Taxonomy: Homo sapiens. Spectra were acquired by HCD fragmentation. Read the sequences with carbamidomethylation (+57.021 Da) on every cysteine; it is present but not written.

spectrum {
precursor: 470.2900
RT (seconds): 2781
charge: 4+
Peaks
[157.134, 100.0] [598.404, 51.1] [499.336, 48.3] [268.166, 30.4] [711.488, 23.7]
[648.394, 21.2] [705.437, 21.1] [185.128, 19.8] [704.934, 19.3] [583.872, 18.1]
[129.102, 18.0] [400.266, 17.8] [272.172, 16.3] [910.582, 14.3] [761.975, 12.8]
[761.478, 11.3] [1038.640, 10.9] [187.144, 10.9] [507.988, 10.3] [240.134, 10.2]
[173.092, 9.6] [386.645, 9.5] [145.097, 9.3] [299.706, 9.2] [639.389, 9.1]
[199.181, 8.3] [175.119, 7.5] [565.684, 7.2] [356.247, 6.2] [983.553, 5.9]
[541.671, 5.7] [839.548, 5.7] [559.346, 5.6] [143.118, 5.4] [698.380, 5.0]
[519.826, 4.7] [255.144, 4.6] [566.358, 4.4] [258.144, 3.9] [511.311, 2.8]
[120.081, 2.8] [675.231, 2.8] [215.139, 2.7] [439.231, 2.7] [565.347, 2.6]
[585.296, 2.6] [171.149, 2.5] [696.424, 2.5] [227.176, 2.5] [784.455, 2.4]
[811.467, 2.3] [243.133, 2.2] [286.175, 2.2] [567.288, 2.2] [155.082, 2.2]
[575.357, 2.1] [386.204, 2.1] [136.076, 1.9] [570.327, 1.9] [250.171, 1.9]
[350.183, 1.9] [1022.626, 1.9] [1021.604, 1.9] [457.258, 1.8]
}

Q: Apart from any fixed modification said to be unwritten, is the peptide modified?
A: None to report.

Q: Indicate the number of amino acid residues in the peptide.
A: Its length is 17 residues.

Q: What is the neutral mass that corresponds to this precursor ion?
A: In daltons, 1877.131, from (m/z − 1.00728) × 4.

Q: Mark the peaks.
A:
ion	m/z
y1+ +R	175.12
y2+ +P	272.17
y3+ +K	400.27
y4+ +V	499.34
y4++	250.17
y5+ +V	598.40
y5++	299.71
y6+ +I	711.49
y6++	356.25
y7+ +Q	839.55
y8+ +A	910.58
y9+ +Q	1038.64
y9++	519.83
y10++ +K	583.87
y11++ +E	648.39
y12++ +I	704.93
y13++ +L	761.48
y13+++	507.99
y14+++ +T	541.67
y15+++ +A	565.35
b2+ +AI	185.13
y2-NH3+	255.14
y10-NH3++	575.36
y11-H2O++	639.39
y12-NH3++	696.42
b10-H2O+	1021.60
b10-H2O++	511.31
a2+	157.13
internal AT-CO	145.10
internal AT-H2O	155.08
internal AT	173.09
internal TL-CO	187.14
internal LI-CO	199.18
internal TL	215.14
internal LI	227.18
internal EK-H2O	240.13
internal IE	243.13
internal EK	258.14
internal IAT-H2O	268.17
internal IAT	286.18
internal EKQ	386.20
y12++ 13C	705.44
y13++ 13C	761.98

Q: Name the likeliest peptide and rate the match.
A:
1) AIATLIEKQAQIVVKPR [0.90]